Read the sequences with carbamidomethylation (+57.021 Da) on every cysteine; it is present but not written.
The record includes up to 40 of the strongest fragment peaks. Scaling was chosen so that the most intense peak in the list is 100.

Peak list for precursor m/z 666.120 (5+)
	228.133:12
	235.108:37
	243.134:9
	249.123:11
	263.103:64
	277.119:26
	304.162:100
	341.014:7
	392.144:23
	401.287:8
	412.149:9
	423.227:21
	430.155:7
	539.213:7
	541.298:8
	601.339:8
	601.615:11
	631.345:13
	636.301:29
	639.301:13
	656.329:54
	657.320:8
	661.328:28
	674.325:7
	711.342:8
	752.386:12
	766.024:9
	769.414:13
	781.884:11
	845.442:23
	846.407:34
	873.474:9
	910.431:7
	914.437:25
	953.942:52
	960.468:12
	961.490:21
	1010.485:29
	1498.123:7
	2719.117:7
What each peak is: 304.162 y2, 661.328 y5, 845.442 y7, 423.227 y7^2+, 960.468 y8, 601.339 y10^2+, 781.884 y13^2+, 846.407 y14^2+, 910.431 y15^2+, 953.942 y16^2+, 636.301 y16^3+, 1010.485 y17^2+, 766.024 y19^3+, 541.298 b5, 656.329 b6, 769.414 b7, 639.301 b6-NH3, 752.386 b7-NH3, 228.133 internal LN, 235.108 internal FD-CO, 243.134 internal IE, 249.123 internal FE-CO, 263.103 internal FD, 277.119 internal FE, 392.144 internal DFE, 430.155 internal ENAD, 539.213 internal FDFE
Sequence: IIENADIFDFELSQEDMDKIDALNKDER (prob. 99%)
Mods: none; Share of listed intensity explained: 82%; From protein: Glyoxal reductase (yvgN, O32210); Taxon: Bacillus subtilis; Precursor neutral mass: 3325.564 Da; Residues whose order the peaks leave open: I1-A5, F8-D9, F10-E11, D16-D18, K19-I20, A22-L23, N24-D26, E27-R28

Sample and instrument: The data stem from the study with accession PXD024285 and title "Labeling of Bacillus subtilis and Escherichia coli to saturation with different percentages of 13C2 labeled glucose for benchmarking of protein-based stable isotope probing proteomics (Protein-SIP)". The study's record names Escherichia coli and Bacillus subtilis subsp. subtilis 6051-HGW. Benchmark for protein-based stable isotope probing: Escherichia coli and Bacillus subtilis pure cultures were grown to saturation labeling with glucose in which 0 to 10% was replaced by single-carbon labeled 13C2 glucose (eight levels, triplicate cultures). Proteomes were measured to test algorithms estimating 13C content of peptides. Experimental condition: strain: ATCC 6051; material: cells; medium: Bacillus minimal medium with glucose; treatment: glucose-2-13C labeling; dose: 0% 13C2 glucose (natural abundance). Protease for the digest: trypsin. For these measurements the instrument was Q Exactive Plus and fragmentation was done by HCD.